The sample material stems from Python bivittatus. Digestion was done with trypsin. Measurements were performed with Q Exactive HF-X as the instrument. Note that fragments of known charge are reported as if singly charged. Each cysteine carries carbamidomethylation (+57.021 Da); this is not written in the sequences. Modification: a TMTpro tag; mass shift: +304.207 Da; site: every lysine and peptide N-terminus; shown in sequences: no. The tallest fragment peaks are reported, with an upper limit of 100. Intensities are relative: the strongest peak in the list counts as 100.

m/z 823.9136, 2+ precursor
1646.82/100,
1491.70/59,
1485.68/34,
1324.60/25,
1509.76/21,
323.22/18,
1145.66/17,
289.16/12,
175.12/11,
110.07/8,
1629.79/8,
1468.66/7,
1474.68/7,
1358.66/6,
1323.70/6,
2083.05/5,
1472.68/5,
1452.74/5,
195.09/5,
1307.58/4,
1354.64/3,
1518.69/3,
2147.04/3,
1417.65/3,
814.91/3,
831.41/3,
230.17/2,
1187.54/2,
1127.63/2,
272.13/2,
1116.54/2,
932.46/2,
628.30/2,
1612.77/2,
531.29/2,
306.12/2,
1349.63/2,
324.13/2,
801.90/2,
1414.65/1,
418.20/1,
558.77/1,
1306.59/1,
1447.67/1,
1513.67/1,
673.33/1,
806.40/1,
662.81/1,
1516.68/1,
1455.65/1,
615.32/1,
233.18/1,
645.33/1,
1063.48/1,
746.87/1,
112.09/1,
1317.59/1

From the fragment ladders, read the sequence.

Precursor neutral mass is 1645.813 Da (m/z 823.9136, charge state 2+).

y ions in order from the C-terminus, measured from water plus a proton (19.018):
y1 175.12: +156.10 = R
y2 289.16: +114.04 = N
y3 418.20: +129.04 = E
y4 531.29: +113.09 = L/I
y5 645.33: +114.04 = N
y6 831.41: +186.08 = W
y7 932.46: +101.05 = T
Step from the final y ion to the whole peptide (MH+): 714.36 = an unresolved gap

The b ions, taken from the N-terminus, build up from a proton (1.007):
b(n) 1116.54: +1115.53 = an unresolved gap
b(n) 1358.66: +242.12 = possibly E + L/I, or N + Q
(MH+ - H2O) less the final b ion: 270.15 = possibly N + R

That gives <714.36>TWNLENR; these steps do not settle the rest. L is written for L/I.

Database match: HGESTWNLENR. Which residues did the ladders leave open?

714.36: (+304.21)-HGES, 714.362 by calculation
The peptide's calculated mass is 1645.813 Da.

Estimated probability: 99%
Fragment assignments: 175.12 y(1); 289.16 y(2); 418.20 y(3); 531.29 y(4); 645.33 y(5); 831.41 y(6); 932.46 y(7); 1116.54 b(7); 558.77 b(7)^2; 615.32 b(8)^2; 1358.66 b(9); 272.13 y(2)-NH3; 628.30 y(5)-NH3; 1187.54 y(10)-H2O; 814.91 parent-H2O^2; 1646.82 parent; 110.07 H immonium; 112.09 R-NH3 immonium